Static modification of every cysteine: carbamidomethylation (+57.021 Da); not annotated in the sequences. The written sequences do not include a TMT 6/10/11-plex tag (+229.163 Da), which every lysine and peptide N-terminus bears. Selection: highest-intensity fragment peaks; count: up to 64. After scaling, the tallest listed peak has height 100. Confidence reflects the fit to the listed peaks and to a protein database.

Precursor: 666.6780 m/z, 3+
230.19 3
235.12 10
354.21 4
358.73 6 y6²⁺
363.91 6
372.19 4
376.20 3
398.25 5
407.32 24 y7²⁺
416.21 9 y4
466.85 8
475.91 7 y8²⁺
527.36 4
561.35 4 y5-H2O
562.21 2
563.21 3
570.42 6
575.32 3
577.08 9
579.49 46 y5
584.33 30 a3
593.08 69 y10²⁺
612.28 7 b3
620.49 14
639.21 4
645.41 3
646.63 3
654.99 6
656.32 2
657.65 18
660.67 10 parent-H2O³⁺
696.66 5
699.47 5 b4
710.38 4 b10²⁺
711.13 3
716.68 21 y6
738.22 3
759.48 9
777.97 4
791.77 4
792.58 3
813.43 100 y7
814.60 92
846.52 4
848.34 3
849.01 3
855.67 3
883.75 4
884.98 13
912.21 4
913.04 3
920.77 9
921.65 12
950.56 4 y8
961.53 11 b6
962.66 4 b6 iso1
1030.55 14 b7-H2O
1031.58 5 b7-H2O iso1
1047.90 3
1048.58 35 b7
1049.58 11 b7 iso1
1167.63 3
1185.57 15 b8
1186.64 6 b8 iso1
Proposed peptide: PWVSDFSHPHYLAGR [secure, 99%]
Chemical formula: C91[13C]4H133N24[15N]O23 | Mass error: +0.6 ppm | Explained intensity: 59% | Backbone bonds with an ion: 9 of 14 | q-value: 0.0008 | Protein match: Cytosolic non-specific dipeptidase (CNDP2, Q96KP4) | Residues: 384-398 | Observed mass: 1997.012 Da | Residues the ladder does not order: P1-V3, L12-R15

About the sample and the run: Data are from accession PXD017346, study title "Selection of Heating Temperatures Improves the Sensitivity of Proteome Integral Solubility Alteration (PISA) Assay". The sample comes from Homo sapiens. The study evaluates how the choice of heating temperatures affects the sensitivity of the proteome integral solubility alteration (PISA) thermal shift assay. Human cell line lysate was treated with a ligand (here 10 mM NAD) or control, heated at selected temperatures (52 and 54 °C), and the soluble fractions were compared by TMT-based quantitative proteomics. Digested with trypsin. Fragmentation by CID; spectra measured on Orbitrap Fusion. Low-resolution MS/MS; allow 0.5 m/z on fragment masses.